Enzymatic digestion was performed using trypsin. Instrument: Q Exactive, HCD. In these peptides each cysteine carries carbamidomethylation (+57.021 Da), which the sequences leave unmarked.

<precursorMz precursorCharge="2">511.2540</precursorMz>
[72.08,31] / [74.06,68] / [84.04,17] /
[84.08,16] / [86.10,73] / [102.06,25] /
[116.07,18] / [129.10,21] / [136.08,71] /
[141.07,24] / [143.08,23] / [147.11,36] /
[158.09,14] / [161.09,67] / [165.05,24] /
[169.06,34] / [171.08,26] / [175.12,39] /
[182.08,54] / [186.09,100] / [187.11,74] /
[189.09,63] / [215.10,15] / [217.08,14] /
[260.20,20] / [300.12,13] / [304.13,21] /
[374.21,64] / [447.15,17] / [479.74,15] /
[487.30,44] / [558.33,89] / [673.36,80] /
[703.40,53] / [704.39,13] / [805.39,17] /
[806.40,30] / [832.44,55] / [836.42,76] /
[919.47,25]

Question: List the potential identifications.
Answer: ANYDAIAQR 99%

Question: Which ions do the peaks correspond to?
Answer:
ion	m/z
y1	175.12
y3	374.21
y4	487.30
y5	558.33
y6	673.36
y7	836.42
b2	186.09
b2-NH3	169.06
b4-NH3	447.15
a2	158.09
immonium Q-NH3	84.04
immonium L/I	86.10
immonium Y	136.08

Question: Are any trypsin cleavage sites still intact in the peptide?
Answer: Count: 0.

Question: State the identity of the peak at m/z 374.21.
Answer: m/z 374.21 corresponds to y3, i.e. the last 3 residues (AQR), charge 1+.

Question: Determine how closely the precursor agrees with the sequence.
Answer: Taking 511.2567 as the calculated m/z, the error equals -5.3 ppm.